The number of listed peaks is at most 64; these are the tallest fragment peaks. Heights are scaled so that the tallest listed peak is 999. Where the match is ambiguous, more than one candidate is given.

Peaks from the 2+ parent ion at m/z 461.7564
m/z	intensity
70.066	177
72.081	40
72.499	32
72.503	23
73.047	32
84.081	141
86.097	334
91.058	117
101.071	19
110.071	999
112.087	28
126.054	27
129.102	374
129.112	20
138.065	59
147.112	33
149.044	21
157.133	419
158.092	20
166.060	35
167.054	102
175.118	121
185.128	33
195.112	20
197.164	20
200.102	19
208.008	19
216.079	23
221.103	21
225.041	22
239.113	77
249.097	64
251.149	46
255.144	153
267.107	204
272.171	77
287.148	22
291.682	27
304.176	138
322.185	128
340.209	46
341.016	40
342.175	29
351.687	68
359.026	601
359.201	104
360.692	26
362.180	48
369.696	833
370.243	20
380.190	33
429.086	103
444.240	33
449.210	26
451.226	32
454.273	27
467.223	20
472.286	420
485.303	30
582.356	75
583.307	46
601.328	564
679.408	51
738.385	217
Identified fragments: 70.066 = imm(P); 86.097 = imm(L/I); 110.071 = imm(H); 112.087 = imm(R-NH3); 129.112 = imm(R); 157.133 = a2+; 158.092 = y1-NH3+; 175.118 = y1+; 185.128 = b2+; 239.113 = internal HE-CO; 249.097 = internal HE-H2O; 251.149 = internal IH; 255.144 = y2-NH3+; 267.107 = internal HE; 272.171 = y2+; 304.176 = b3-H2O+; 322.185 = b3+; 342.175 = y3-NH3+; 359.201 = y3+; 360.692 = y6-H2O++; 362.180 = internal IHE-H2O; 369.696 = y6++; 380.190 = internal IHE; 451.226 = b4+; 454.273 = y4-H2O+; 467.223 = internal HELS; 472.286 = y4+; 601.328 = y5+; 738.385 = y6+
Sequence: AIHELSPR
How sure: 99%
Mods: none
Formula: C40H67N13O12
Mass error: -5.4 ppm
Intensity explained: 69%
Bond coverage: 6 of 7
From protein: Nif-specific regulatory protein NifA (nifA, A0A0K2GIZ6)
Residues: 238-245
Taxon: Nitrospira moscoviensis
Measured neutral mass: 921.498 Da
Stretches of unproven order: A1-I2

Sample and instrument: Biological source: Nitrospira moscoviensis. The sample: run type: fraction series; strain: M-1; genome: NZ_CP011801.1; material: cells; medium: NOB mineral salts medium with nitrite; setting: membrane bioreactor, steady state; extract: soluble protein fraction, high pH reversed-phase fractionated; fraction: high pH fraction 3. The enzyme used for digestion was trypsin. Mass spectrometer: Q Exactive.